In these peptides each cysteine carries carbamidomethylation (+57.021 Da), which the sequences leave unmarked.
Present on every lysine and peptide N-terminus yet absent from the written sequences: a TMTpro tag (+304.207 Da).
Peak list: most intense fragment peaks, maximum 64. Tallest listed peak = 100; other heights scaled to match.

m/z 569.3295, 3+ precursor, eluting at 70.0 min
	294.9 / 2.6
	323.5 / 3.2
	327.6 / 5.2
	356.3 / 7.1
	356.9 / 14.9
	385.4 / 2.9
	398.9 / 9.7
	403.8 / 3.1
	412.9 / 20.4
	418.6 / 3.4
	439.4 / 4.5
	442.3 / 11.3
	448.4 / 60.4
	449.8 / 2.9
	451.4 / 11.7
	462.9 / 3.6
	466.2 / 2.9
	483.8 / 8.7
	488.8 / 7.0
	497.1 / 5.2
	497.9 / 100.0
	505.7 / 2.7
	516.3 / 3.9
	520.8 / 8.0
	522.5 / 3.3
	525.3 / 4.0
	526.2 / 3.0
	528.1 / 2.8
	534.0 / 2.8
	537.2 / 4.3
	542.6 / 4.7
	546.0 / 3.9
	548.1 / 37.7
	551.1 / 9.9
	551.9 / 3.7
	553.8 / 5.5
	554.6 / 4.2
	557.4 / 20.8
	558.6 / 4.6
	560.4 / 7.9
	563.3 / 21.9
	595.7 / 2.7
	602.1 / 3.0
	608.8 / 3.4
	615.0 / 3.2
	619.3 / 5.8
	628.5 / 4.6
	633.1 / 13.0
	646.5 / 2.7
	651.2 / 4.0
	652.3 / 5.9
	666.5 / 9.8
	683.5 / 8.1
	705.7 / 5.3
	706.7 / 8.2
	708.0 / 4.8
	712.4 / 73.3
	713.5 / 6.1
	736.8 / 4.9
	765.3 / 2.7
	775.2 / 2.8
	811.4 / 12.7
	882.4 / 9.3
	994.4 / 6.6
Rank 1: HPDGIAVPVMLPR (confidence 0.99)
Calculated monoisotopic mass: 1704.9670 Da; Explained intensity: 54%; Bond coverage: 5 of 12; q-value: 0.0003; Protein: tRNA (carboxymethyluridine(34)-5-O)-methyltransferase ALKBH8 (ALKBH8, Q96BT7); Protein positions: 264-276; Species: Homo sapiens; Precursor neutral mass: 1704.967 Da; Order not fixed by the main ion series: P2-I5, P8-V9, M10-R13
Fragment annotation: y6++ at 356.9, b5++ at 412.9, b1 at 442.3, b6++ at 448.4, b7++ at 497.9, y4 at 516.3, prec-H2O+++ at 563.3, y12++ at 633.1, y6 at 712.4, y6 13C at 713.5, y7 at 811.4, y8 at 882.4, b7 at 994.4

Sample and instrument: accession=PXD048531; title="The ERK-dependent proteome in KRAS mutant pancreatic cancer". In terms of species, the sample is from Homo sapiens. The study maps ERK-dependent protein and phosphosite changes in KRAS mutant pancreatic cancer cell lines treated with the selective ERK1/2 inhibitor SCH772984 or DMSO for 1 and 24 h. Each cell line forms one TMTpro 16-plex set (quadruplicates per condition and time), fractionated by high-pH reversed phase and analysed for global proteome and Fe-NTA/TiO2-enriched phosphoproteome. Recorded for this sample: material: cultured cells; health: pancreatic ductal adenocarcinoma (KRAS mutant); extract: total peptides (global proteome); multiplexed conditions: SCH772984 1 uM vs vehicle (DMSO), 1 h and 24 h; fraction: 8. The digesting enzyme was trypsin. MS instrument: Orbitrap Fusion Lumos | fragmentation: CID. Fragment tolerance: 0.5 m/z.